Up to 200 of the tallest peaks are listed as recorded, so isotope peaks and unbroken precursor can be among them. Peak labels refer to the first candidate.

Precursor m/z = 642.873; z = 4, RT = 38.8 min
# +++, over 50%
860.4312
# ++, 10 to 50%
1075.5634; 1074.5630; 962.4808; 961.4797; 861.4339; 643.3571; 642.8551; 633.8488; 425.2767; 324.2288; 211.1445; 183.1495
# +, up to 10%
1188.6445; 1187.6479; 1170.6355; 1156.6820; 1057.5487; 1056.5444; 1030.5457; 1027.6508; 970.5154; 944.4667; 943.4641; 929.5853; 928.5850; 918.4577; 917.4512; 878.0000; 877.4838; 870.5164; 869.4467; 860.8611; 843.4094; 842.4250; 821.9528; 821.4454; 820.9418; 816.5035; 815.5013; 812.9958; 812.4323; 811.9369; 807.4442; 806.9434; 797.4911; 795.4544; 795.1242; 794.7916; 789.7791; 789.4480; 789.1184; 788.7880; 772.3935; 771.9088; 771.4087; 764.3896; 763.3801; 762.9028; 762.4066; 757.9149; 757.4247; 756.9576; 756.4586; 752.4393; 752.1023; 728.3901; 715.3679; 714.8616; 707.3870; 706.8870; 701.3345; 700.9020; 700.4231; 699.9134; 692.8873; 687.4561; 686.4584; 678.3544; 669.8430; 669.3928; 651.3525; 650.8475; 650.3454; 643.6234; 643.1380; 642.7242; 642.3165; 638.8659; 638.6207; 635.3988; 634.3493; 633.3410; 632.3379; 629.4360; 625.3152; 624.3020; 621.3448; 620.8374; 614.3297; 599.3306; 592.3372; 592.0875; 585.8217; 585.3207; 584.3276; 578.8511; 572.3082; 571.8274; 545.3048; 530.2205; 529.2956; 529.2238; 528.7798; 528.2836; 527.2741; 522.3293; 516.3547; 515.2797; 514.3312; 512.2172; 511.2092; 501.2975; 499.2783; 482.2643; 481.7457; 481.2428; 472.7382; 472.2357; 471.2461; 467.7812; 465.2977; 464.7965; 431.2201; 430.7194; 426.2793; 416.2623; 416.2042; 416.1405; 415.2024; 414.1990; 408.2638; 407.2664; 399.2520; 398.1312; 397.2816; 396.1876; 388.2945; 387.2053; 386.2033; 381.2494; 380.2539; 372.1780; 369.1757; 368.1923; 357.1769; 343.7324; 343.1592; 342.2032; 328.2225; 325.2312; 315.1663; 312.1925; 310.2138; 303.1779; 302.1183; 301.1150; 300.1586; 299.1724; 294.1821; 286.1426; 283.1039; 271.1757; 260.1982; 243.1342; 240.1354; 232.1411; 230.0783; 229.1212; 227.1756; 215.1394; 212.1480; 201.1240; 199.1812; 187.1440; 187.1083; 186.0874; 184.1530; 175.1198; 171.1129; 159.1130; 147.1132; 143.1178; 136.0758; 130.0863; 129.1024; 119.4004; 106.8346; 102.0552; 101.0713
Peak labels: y(1) +K = 147.1132, y(2) +L = 260.1982, y(3) +K = 388.2945, y(4) +Q = 516.3547, y(5) +L = 629.4360, y(6) +G = 686.4584, y(6)++ = 343.7324, y(7) +E = 815.5013, y(8) +I = 928.5850, y(8)++ = 464.7965, y(9) +V = 1027.6508, y(9)++ = 514.3312, y(10)++ +E = 578.8511, y(11)++ +L = 635.3988, y(12)++ +E = 699.9134, y(13)++ +L = 756.4586, y(14)++ +L = 812.9958, y(15)++ +D = 870.5164, y(19)+++ = 752.1023, y(20)+++ +Q = 794.7916, b(2) +SV = 187.1083, b(3) +Q = 315.1663, b(5) +KE = 572.3082, b(8)++ +EKD = 472.7382, b(10) +LL = 1170.6355, b(11)++ +E = 650.3454, b(12)++ +L = 706.8870, b(13)++ +E = 771.4087, b(14)++ +V = 820.9418, b(15)++ +I = 877.4838, b(15)+++ = 585.3207, b(17)++ +EG = 970.5154, y(1)-H2O = 129.1024, y(1)-NH3 = 130.0863, y(7)-H2O = 797.4911, y(7)-H2O++ = 399.2520, b(13)-H2O++ = 762.4066, b(14)-H2O++ = 811.9369, a(2) = 159.1130, imm(Q) = 101.0713, imm(E) = 102.0552, y(8)++ iso1 = 465.2977, b(11)++ iso1 = 650.8475, b(11)++ iso2 = 651.3525, y(6) iso1 = 687.4561, b(12)++ iso1 = 707.3870, y(19)+++ iso1 = 752.4393, y(13)++ iso1 = 756.9576, b(13)-H2O++ iso1 = 762.9028, b(13)++ iso1 = 771.9088, y(20)+++ iso1 = 795.1242, y(20)+++ iso2 = 795.4544, b(14)-H2O++ iso1 = 812.4323, y(7) iso1 = 816.5035, b(14)++ iso1 = 821.4454, b(14)++ iso2 = 821.9528, y(8) iso1 = 929.5853
Best candidate: SVQKEEKDLLELEVIEGLQKLK [0.90]
Modifications: none
Matched intensity: 15%
From protein: Conserved hypothetical archaeal protein (MMP0992, Q6LYJ9)
Location: 31-52
Taxon: Methanococcus maripaludis
Measured neutral mass: 2567.463 Da
Residues whose order the peaks leave open: S1-V2, K4-E5, E6-K7

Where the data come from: Organisms in this study: Nitratidesulfovibrio vulgaris str. Hildenborough and Methanococcus maripaludis S2. Sample details: treatment: monoculture; material: whole cells; medium: CCMA medium, anaerobic, 37 °C; time: stationary phase. Enzyme used for proteolysis: trypsin. Acquired on Orbitrap Exploris 480 with HCD.